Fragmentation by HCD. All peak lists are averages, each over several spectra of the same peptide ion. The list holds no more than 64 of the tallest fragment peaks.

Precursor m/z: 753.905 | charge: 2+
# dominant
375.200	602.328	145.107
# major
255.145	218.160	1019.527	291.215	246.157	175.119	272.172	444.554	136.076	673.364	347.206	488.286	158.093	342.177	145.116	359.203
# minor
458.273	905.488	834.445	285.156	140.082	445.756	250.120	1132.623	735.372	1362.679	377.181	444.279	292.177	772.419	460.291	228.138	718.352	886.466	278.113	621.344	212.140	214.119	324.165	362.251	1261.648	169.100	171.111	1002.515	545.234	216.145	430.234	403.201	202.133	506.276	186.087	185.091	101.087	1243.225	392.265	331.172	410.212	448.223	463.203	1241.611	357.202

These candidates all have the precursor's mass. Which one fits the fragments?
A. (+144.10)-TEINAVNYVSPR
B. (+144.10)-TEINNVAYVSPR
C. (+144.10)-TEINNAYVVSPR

(+144.10)-TEINAVNYVSPR, choice A.

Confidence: confident, 99%
Assignments: Imm-Y (136.076), cleaved tag (145.107), y1-NH3 (158.093), internal AV (171.111), y1 (175.119), internal SP (185.091), internal NA (186.087), internal VN (214.119), a1 (218.160), internal IN (228.138), b1 (246.157), internal NY-CO (250.120), y2-NH3 (255.145), y2 (272.172), internal NY (278.113), internal NAV (285.156), y3-NH3 (342.177), a2 (347.206), y3 (359.203), b2 (375.200), internal VNY (377.181), internal AVNY (448.223), y4 (458.273), a3 (460.291), b3 (488.286), b4 (602.328), y5 (621.344), b5 (673.364), y6-NH3 (718.352), y6 (735.372), b6 (772.419), y7 (834.445), b7 (886.466), y8 (905.488), y9-NH3 (1002.515), y9 (1019.527), y10 (1132.623), y11 (1261.648)